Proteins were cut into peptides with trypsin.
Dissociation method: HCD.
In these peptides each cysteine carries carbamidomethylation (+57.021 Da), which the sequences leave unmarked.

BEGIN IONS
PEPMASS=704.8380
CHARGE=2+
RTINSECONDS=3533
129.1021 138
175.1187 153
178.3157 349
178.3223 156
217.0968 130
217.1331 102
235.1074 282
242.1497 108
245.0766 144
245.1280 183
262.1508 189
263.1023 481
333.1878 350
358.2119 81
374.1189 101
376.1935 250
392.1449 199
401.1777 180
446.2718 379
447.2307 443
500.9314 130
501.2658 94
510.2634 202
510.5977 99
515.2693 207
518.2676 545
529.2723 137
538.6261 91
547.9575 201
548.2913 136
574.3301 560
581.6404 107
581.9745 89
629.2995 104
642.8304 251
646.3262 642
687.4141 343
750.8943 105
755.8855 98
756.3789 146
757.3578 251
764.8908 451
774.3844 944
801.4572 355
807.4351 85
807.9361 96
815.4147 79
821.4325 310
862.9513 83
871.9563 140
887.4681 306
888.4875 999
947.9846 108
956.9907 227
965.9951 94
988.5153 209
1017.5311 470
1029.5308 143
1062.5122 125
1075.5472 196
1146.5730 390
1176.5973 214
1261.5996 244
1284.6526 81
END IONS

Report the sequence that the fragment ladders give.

A neutral mass of 1407.661 Da follows from the precursor at m/z 704.8380 with charge 2+.

Stepping through the y ions from the C-terminus, beginning from water plus a proton (19.018):
y1 175.1187: +156.1009 = R
y2 262.1508: +87.0321 = S
y3 333.1878: +71.0370 = A
y4 446.2718: +113.0840 = L/I
y5 574.3301: +128.0583 = Q
y6 687.4141: +113.0840 = L/I
y7 801.4572: +114.0431 = N
y8 888.4875: +87.0303 = S
y9 1017.5311: +129.0436 = E
y10 1146.5730: +129.0419 = E
y11 1261.5996: +115.0266 = D
Gap from the last y ion to MH+: 147.07 = F

The b series is read from the N-terminus and starts from a proton (1.007):
b2 263.1023: +262.0950 = a gap consistent with D + F, or M + M
b3 392.1449: +129.0426 = E

With a calculated mass of 1407.663 Da, FDEESNLQLASR is the matched peptide. Telling L from I takes more than these masses.

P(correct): 0.99
Fragment annotation: [(175.1187, "y1+"), (262.1508, "y2+"), (333.1878, "y3+"), (446.2718, "y4+"), (574.3301, "y5+"), (687.4141, "y6+"), (801.4572, "y7+"), (888.4875, "y8+"), (1017.5311, "y9+"), (1146.5730, "y10+"), (1261.5996, "y11+"), (263.1023, "b2+"), (392.1449, "b3+"), (235.1074, "a2+"), (374.1189, "internal DEE")]
Apparently also in the isolation window: REDKPTSSKPSAPFITSTLQQAASNR, charge 4, m/z 705.12; its peaks: y3+ 376.1935, b3+ 401.1777, y4+ 447.2307, y5+ 518.2676, b4+ 529.2723, y6+ 646.3262, y7+ 774.3844, y8+ 887.4681, y9+ 988.5153, b9+ 1029.5308, y10+ 1075.5472, y11+ 1176.5973, b12+ 1284.6526